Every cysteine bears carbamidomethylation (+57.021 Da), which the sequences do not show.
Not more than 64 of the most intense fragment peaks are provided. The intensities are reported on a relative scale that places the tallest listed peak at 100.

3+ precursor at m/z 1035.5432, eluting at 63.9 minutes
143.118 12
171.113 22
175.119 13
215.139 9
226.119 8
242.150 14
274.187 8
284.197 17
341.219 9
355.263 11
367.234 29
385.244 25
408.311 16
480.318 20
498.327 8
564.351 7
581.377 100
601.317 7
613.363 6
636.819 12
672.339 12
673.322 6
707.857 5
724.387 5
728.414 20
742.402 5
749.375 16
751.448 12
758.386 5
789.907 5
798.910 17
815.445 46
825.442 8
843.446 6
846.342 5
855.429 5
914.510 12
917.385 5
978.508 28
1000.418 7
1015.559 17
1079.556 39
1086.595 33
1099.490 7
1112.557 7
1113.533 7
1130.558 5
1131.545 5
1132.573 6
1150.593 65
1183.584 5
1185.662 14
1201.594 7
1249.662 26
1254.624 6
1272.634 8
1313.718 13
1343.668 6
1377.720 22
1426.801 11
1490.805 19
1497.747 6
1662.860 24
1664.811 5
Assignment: AVLTIDETGTEAAAATVLQVATYSM(ox)PPIVR
Confidence: 0.99
Could also be: -
Elemental formula: C136H226N34O46S | Calculated monoisotopic mass: 3103.6111 Da | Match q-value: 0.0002 | Organism: Mus musculus | Order not fixed by the main ion series: A1-V2, D6-E7, G9-E11, A15-V17, P26-I28
Identified fragments: 175.119 = y1 | 274.187 = y2 | 581.377 = y5 | 728.414 = y6 | 815.445 = y7 | 978.508 = y8 | 1079.556 = y9 | 1150.593 = y10 | 1249.662 = y11 | 1377.720 = y12 | 1490.805 = y13 | 171.113 = b2 | 284.197 = b3 | 385.244 = b4 | 498.327 = b5 | 742.402 = b7 | 843.446 = b8 | 1130.558 = b11 | 1201.594 = b12 | 1272.634 = b13 | 1343.668 = b14 | 564.351 = y5-NH3 | 751.448 = y7-CH4SO | 914.510 = y8-CH4SO | 1015.559 = y9-CH4SO | 1086.595 = y10-CH4SO | 1132.573 = y10-H2O | 1185.662 = y11-CH4SO | 1313.718 = y12-CH4SO | 1426.801 = y13-CH4SO | 367.234 = b4-H2O | 480.318 = b5-H2O | 724.387 = b7-H2O | 825.442 = b8-H2O | 1112.557 = b11-H2O | 1183.584 = b12-H2O | 1254.624 = b13-H2O | 1497.747 = b16-H2O | 143.118 = a2 | 215.139 = internal-LT | 242.150 = internal-LQ | 341.219 = internal-VLQ

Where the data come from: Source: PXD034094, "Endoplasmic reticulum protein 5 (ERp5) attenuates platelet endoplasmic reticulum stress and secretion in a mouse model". Taxonomy: Mus musculus. Sample conditions: genotype: wild type; material: platelet releasate; treatment: thrombin 0.5 U/ml; time: 5 min; sex: male. Digestion protease: trypsin. Peptides were fragmented with HCD and the spectra were recorded on Q Exactive HF.